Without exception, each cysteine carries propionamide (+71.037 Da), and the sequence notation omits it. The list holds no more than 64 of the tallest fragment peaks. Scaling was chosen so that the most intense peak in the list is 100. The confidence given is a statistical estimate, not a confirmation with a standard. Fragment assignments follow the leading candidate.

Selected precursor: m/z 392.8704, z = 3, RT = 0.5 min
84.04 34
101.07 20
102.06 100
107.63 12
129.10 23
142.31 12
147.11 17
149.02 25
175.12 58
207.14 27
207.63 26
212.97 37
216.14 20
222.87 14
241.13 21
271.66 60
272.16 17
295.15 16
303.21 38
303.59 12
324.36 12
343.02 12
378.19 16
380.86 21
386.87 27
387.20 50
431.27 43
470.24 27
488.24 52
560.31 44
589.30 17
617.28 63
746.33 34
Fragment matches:
y1 +R 175.12
y2 +K 303.21
y3 +Q 431.27
y3^2+ 216.14
y4 +E 560.31
b3 +TRE 387.20
b4 +T 488.24
b5 +E 617.28
b6 +E 746.33
y3-NH3^2+ 207.63
y4-H2O^2+ 271.66
b2-NH3 241.13
b4-H2O 470.24
parent-H2O^3+ 386.87
Imm-E-H2O 84.04
Imm-Q 101.07
Imm-E 102.06
Peptide: TRETEEQKR - secure, 99%
Modifications: none
Elemental formula: C46H81N17O19
Monoisotopic mass: 1175.5895 Da
Mass error: -0.1 ppm
Protein match: Glutamate dehydrogenase 1, mitochondrial (GLUD1, P00366)
Residues: 91-99
Organism: Bos taurus
Precursor neutral mass: 1175.589 Da
Order not fixed by the main ion series: T1-E3

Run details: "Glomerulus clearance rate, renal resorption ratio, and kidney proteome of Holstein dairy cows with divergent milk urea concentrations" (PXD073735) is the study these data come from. Sample organism: Bos taurus. Recorded for this sample: strain: German Holstein; material: kidney cortex and medulla; medium: total mixed ration, 15% crude protein. Proteolysis: trypsin. Acquisition was done on Q Exactive HF.